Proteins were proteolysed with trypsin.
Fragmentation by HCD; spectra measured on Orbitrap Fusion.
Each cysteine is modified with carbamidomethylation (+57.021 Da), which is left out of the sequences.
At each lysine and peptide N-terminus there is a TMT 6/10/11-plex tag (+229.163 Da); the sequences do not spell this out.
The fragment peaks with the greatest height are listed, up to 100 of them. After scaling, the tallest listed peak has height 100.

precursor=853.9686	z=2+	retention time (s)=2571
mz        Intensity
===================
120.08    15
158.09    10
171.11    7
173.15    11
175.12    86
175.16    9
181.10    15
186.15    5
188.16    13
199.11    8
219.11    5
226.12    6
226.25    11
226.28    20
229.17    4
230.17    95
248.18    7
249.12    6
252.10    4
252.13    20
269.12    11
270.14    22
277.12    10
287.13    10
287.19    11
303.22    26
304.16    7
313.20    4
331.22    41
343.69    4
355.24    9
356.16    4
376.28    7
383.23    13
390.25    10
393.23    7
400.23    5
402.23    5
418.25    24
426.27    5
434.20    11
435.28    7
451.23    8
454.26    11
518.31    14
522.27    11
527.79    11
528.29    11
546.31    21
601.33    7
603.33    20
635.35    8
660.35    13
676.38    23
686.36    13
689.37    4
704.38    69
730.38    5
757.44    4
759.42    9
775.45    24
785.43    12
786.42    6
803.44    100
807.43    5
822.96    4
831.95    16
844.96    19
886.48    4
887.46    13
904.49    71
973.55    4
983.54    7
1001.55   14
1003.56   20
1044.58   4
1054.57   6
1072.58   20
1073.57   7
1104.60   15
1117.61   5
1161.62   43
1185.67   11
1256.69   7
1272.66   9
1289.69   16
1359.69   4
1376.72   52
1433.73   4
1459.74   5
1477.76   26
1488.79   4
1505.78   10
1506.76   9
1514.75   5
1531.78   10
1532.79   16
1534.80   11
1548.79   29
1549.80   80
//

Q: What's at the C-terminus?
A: R (arginine).

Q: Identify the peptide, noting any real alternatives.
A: TSQGTVPTALAFER
Estimated confidence: 0.99

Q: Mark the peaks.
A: y1 at 175.12 | y2 at 304.16 | y3 at 451.23 | y4 at 522.27 | y5 at 635.35 | y7 at 807.43 | y8 at 904.49 | y9 at 1003.56 | y10 at 1104.60 | y11 at 1161.62 | y12 at 1289.69 | y13 at 1376.72 | b1 at 331.22 | b2 at 418.25 | b3 at 546.31 | b4 at 603.33 | b5 at 704.38 | b6 at 803.44 | b8 at 1001.55 | b9 at 1072.58 | b10 at 1185.67 | b11 at 1256.69 | y1-NH3 at 158.09 | y2-NH3 at 287.13 | y3-NH3 at 434.20 | y8-H2O at 886.48 | y8-NH3 at 887.46 | y12-NH3 at 1272.66 | y13-NH3 at 1359.69 | b2-H2O at 400.23 | b3-H2O at 528.29 | b6-H2O at 785.43 | b6-NH3 at 786.42 | b8-H2O at 983.54 | b9-H2O at 1054.57 | a1 at 303.22 | a2 at 390.25 | a3 at 518.31 | a5 at 676.38 | a6 at 775.45 | a8 at 973.55 | a9 at 1044.58 | precursor-H2O 2+ at 844.96 | internal-PT-CO at 171.11 | internal-PT-H2O at 181.10 | internal-PT at 199.11 | internal-AF at 219.11 | internal-FE-CO at 249.12 | internal-PTA-H2O at 252.13 | internal-PTA at 270.14 | internal-FE at 277.12 | internal-PTAL at 383.23 | internal-PTALA at 454.26 | F immonium at 120.08 | intact tag at 230.17

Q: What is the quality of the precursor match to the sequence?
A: Calculation gives m/z 853.9674, hence an error of +1.4 ppm.

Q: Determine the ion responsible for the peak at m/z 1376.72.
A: The signal at m/z 1376.72 is annotated y13: the last 13 residues (SQGTVPTALAFER), charge 1+.

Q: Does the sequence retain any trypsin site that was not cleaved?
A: There are none.